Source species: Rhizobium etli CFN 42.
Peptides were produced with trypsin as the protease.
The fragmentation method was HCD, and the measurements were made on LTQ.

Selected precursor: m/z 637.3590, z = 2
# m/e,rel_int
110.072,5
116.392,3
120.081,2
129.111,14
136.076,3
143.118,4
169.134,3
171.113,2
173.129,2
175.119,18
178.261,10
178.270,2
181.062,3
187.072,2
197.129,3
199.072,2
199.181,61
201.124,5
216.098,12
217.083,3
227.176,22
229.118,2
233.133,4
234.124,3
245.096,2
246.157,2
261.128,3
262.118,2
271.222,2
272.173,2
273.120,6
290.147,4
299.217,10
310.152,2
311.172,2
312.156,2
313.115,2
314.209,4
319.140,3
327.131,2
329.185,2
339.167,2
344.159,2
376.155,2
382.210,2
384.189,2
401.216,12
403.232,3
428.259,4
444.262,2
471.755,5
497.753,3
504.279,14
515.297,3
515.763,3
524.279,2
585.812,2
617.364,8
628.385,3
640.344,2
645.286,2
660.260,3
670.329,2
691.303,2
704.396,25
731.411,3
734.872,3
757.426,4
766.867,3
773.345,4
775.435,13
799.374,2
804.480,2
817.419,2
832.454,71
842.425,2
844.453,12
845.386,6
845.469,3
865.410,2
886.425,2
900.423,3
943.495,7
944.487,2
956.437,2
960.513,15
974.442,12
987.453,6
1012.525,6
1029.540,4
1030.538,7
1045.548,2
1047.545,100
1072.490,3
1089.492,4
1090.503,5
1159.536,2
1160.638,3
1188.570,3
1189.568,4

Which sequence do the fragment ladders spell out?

The precursor sits at m/z 637.3590 with charge 2+, so the neutral mass is 1272.703 Da.

y ladder, starting at 19.018 for water plus a proton, read from the C-terminus:
y1 175.119: +156.101 = R
y2 290.147: +115.028 = D
y3 403.232: +113.085 = L/I
y4 504.279: +101.047 = T
y5 617.364: +113.085 = L/I
y6 704.396: +87.032 = S
y7 775.435: +71.039 = A
y8 832.454: +57.019 = G
y9 960.513: +128.059 = Q
y10 1047.545: +87.032 = S
y11 1160.638: +113.093 = L/I
Remainder from the last y ion to MH+: 113.07 = L/I

Series: b; read from: N-terminus; start: a proton (1.007):
b2 227.176: +226.169 = perhaps L/I + L/I
b3 314.209: +87.033 = S

Peptide: LISQGASITIDR | calculated mass: 1272.704 Da. The steps do not tell L from I, so the letters chosen there are not shown by the ladders.

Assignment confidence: near certain, 99%
Fragment assignments: 173.129 -> int IS-CO, 175.119 -> y1, 199.181 -> a2, 201.124 -> int IS, 216.098 -> int SQ, 227.176 -> b2, 229.118 -> int ID, 273.120 -> y2-NH3, 290.147 -> y2, 311.172 -> int ISQ-H2O, 314.209 -> b3, 329.185 -> int ISQ, 344.159 -> int SQGA, 403.232 -> y3, 471.755 -> y9-H2O 2+, 504.279 -> y4, 515.763 -> y10-NH3 2+, 524.279 -> y10 2+, 617.364 -> y5, 704.396 -> y6, 757.426 -> y7-H2O, 775.435 -> y7, 832.454 -> y8, 943.495 -> y9-NH3, 960.513 -> y9, 1029.540 -> y10-H2O, 1047.545 -> y10, 1160.638 -> y11